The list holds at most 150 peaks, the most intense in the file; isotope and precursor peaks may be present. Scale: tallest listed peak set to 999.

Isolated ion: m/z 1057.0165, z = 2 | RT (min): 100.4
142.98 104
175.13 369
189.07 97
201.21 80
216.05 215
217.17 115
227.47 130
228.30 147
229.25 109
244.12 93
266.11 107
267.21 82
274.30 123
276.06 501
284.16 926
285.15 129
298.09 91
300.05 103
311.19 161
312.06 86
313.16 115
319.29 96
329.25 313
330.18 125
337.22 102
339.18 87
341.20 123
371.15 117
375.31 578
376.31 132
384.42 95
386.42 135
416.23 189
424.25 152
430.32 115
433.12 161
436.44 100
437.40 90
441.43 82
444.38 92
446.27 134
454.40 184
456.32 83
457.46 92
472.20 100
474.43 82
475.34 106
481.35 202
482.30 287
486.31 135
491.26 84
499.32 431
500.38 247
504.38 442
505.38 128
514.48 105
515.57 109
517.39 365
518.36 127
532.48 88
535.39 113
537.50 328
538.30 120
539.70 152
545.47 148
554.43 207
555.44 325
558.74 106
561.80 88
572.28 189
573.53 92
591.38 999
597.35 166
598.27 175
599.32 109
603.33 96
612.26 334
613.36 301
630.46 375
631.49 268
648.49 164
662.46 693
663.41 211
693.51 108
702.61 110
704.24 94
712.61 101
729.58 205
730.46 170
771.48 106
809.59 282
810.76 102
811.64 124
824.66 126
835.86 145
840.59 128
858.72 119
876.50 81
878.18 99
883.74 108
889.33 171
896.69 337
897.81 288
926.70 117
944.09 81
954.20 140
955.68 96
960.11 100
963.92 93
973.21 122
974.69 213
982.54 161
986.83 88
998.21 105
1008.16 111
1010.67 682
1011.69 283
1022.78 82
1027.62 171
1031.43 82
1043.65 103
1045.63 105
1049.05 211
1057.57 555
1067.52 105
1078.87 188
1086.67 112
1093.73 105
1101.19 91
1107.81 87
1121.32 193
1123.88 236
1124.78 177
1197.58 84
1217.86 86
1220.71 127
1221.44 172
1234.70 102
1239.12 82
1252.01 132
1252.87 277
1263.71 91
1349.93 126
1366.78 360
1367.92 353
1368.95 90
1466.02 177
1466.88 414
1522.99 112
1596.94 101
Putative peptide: STINTMVDQLNSFASEVTR
Confidence in the match: almost certain
Lower-ranked matches: n/a
Intensity explained: 29%
Bond coverage: 12 of 18
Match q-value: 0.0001
Fragment assignments:
175.13: y1
274.30: a3
375.31: y3
376.31: y3 isotope
416.23: b4
499.32: b5-18
504.38: y4
505.38: y4 isotope
517.39: b5
518.36: b5 isotope
591.38: y5
630.46: b6-18
648.49: b6
662.46: y6
663.41: y6 isotope
809.59: y7
810.76: y7 isotope
896.69: y8
1010.67: y9
1011.69: y9 isotope
1234.70: y11-17
1366.78: y12
1367.92: y12 isotope
1596.94: y14

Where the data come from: Taxonomy: Methylorubrum extorquens PA1. Recorded for this sample: strain: PA1; material: bacterial cells. Digested with trypsin. The spectra come from Orbitrap Fusion, and fragmentation was by HCD. Fragments were measured at unit resolution, so match them within 0.5 m/z.